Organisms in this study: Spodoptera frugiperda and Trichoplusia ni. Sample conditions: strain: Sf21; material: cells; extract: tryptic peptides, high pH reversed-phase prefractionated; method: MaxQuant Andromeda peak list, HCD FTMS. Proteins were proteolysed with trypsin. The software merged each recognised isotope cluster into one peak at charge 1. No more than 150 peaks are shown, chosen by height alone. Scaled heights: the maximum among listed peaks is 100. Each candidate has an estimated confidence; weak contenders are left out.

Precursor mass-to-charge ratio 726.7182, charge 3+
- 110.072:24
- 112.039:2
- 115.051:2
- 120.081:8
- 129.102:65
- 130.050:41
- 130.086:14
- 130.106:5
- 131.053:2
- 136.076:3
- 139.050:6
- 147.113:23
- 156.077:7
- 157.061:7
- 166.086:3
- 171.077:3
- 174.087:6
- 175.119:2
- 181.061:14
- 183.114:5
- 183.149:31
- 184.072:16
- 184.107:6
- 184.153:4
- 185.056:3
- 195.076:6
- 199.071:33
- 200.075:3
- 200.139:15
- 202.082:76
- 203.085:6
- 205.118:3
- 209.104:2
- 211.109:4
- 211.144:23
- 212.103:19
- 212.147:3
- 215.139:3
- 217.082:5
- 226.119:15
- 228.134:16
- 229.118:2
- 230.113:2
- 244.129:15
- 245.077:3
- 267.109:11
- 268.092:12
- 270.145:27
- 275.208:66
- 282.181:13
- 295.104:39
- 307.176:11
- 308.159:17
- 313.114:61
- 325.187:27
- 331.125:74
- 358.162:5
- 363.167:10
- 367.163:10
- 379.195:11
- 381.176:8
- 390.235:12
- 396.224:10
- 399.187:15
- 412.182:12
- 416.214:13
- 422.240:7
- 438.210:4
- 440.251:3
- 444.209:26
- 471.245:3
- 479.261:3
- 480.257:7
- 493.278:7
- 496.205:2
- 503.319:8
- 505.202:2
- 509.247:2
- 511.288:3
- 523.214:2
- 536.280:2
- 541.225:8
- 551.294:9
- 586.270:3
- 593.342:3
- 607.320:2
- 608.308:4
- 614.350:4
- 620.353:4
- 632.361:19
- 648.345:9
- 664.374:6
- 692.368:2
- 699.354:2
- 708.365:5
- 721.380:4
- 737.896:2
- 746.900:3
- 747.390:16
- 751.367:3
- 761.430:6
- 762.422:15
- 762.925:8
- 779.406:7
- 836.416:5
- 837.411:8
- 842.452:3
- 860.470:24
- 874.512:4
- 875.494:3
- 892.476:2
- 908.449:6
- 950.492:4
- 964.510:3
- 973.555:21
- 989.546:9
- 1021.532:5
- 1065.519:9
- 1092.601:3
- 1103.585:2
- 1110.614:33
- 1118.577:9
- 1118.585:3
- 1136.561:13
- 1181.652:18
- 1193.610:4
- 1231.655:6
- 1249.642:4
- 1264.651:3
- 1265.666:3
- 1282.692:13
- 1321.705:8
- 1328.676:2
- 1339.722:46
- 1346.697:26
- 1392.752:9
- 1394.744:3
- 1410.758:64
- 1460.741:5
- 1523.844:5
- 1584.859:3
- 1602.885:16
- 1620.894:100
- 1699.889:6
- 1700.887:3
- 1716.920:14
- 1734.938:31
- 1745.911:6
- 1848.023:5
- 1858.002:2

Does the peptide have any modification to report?
Yes. Present: acetylation on the N-terminus.

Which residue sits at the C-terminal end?
Lysine [K].

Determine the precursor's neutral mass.
With 1.00728 as the proton mass, (m/z − 1.00728) × 3 = 2177.133 Da.

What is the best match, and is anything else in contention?
(+42.01)-SSNINPLAGTAHLLDELDKK
Match confidence: 0.99

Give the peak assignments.
imm. H = 110.072, y1-H2O = 129.102, b1 = 130.050, y1-NH3 = 130.086, y1-H2O+i = 130.106, b1+i = 131.053, y1 = 147.113, internal-SN-CO = 174.087, internal-PL-CO = 183.149, internal-SN-H2O = 184.072, internal-NP-CO = 184.107, internal-PL-CO+i = 184.153, b2-H2O = 199.071, b2-H2O+i = 200.075, internal-NI-CO = 200.139, internal-SN = 202.082, internal-SN+i = 203.085, internal-AH = 209.104, internal-PL = 211.144, internal-NP = 212.103, internal-PL+i = 212.147, b2 = 217.082, internal-NI = 228.134, internal-LD = 229.118, internal-AGT = 230.113, internal-DK = 244.129, internal-DE = 245.077, y2 = 275.208, internal-PLA = 282.181, b3-H2O = 313.114, internal-INP = 325.187, b3 = 331.125, internal-LDE = 358.162, y3 = 390.235, internal-NPLA = 396.224, a4 = 416.214, internal-PLAGT = 440.251, b4 = 444.209, internal-LLDE = 471.245, internal-HLLD = 479.261, y4 = 503.319, internal-PLAGTA = 511.288, b5-NH3 = 541.225, y5-H2O = 614.350, y5 = 632.361, y6 = 747.390, b7-NH3 = 751.367, y14²⁺ = 762.422, y14²⁺+i = 762.925, y7 = 860.470, y8 = 973.555, y9-H2O = 1092.601, y9 = 1110.614, y10 = 1181.652, y11 = 1282.692, y12-H2O = 1321.705, y12 = 1339.722, y13-H2O = 1392.752, y13 = 1410.758, y14 = 1523.844, y15-H2O = 1602.885, y15 = 1620.894, y16-H2O = 1716.920, y16 = 1734.938, y17 = 1848.023

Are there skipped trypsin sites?
After K19; 1 in total.

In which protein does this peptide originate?
U6 snRNA-associated Sm-like protein LSm1 (LOC118276054, A0A2H1VYC2, Spodoptera frugiperda), residues 2 to 21.